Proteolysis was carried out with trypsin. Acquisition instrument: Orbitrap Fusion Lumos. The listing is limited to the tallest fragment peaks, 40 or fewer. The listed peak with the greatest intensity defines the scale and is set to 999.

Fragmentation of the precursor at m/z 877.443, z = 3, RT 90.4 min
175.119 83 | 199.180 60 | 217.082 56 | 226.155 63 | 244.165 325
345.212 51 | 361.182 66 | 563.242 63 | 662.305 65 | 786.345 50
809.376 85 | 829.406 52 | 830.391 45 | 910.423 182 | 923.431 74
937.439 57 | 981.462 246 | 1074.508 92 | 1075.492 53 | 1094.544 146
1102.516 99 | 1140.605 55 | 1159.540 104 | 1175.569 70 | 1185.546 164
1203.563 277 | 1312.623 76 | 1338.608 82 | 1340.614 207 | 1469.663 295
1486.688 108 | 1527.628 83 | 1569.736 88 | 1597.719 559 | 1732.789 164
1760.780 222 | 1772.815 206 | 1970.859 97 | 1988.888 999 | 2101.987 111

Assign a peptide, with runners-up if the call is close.
TDLIDRDC[Carbamidomethyl]LTHEQYLDLLATPK
Confidence in the match: very high, 99%

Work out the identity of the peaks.
b2 (217.082) | y2-H2O (226.155) | y2 (244.165) | y3 (345.212) | b11-NH3++ (662.305) | b7 (829.406) | b15++ (937.439) | y18++ (1094.544) | b9 (1102.516) | a10 (1175.569) | b10-H2O (1185.546) | b10 (1203.563) | a11 (1312.623) | b11 (1340.614) | b12 (1469.663) | a13 (1569.736) | b13 (1597.719) | a14 (1732.789) | b14 (1760.780) | b16 (1988.888) | b17 (2101.987)

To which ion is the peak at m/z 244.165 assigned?
mz=244.165; ion=y2; description=the last 2 residues (PK), charge 1+

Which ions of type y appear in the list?
y2, y3 and y18.